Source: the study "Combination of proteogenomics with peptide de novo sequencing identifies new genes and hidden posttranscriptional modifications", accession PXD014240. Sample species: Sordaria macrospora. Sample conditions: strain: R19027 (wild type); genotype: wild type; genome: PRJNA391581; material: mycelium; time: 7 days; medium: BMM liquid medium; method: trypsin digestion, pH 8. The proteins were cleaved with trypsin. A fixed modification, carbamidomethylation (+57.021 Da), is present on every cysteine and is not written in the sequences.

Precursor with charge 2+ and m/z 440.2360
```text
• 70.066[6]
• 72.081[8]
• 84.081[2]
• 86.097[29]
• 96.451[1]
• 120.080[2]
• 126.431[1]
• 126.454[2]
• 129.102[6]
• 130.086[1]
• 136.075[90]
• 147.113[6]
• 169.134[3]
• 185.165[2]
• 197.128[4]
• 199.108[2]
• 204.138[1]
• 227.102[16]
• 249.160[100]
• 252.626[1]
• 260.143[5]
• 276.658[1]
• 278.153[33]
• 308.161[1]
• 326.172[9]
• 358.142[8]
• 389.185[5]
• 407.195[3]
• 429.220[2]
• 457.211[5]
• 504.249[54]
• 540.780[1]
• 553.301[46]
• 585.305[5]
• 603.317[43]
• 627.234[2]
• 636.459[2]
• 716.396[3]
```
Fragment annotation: y(1) at 147.11, y(2) at 278.15, y(3) at 407.20, y(4) at 504.25, y(4)++ at 252.63, y(5) at 603.32, y(6) at 716.40, y(1)-H2O at 129.10, y(1)-NH3 at 130.09, y(2)-H2O at 260.14, y(3)-H2O at 389.19, y(5)-H2O at 585.31, a(2) at 249.16, int(VP-CO) at 169.13, int(VP) at 197.13, int(PE-CO) at 199.11, int(PE) at 227.10, int(VPE-H2O) at 308.16, int(VPE) at 326.17, int(PEM) at 358.14, int(VPEM) at 457.21, immonium P at 70.07, immonium V at 72.08, immonium K-NH3 at 84.08, immonium L/I at 86.10, immonium Y at 136.08
Putative peptide: YIVPEMK - secure
Chemical formula: C41H66N8O11S; Error: +0.3 ppm; Intensity explained: 88%; Bond coverage: 6 of 6; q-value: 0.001; Specificity: one end was not made by the enzyme; Order not shown by the fragments: none